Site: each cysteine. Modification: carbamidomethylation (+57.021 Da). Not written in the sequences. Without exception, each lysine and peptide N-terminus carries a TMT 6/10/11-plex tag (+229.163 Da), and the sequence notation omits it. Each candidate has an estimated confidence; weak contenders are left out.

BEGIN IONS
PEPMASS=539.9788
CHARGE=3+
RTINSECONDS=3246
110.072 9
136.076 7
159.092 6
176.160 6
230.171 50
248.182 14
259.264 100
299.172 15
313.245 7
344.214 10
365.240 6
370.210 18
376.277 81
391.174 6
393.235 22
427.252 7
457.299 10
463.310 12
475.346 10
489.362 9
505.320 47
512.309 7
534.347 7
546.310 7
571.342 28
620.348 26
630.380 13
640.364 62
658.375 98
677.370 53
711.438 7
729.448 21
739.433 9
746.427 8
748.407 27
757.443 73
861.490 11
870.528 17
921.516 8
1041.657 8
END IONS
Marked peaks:
230.171  whole tag
344.214  b1
376.277  y1
457.299  b2
505.320  y2
571.342  b3
620.348  y3
630.380  a4
640.364  b4-H2O
658.375  b4
677.370  y4
729.448  a5
739.433  b5-H2O
748.407  y5
757.443  b5
861.490  y6
870.528  b6
Sequence: NLNSVLAGN[Deamidated]EK (0.99)
Modifications: deamidation on N9
Formula: C64[13C]8H122N16[15N]2O23
Precursor error: +0.4 ppm
Intensity explained: 67%
Bond coverage: 10 of 10
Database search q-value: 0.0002
Taxon: Bacillus subtilis
Precursor neutral mass: 1616.915 Da

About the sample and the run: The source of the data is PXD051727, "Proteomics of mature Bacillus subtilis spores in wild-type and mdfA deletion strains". Organism: Bacillus subtilis PY79. Conditions of this sample: strain: PY79; material: mature spores; extract: high pH reversed-phase peptide fraction; fraction: 4. The proteins were cleaved with trypsin. Spectra were acquired on Orbitrap Fusion.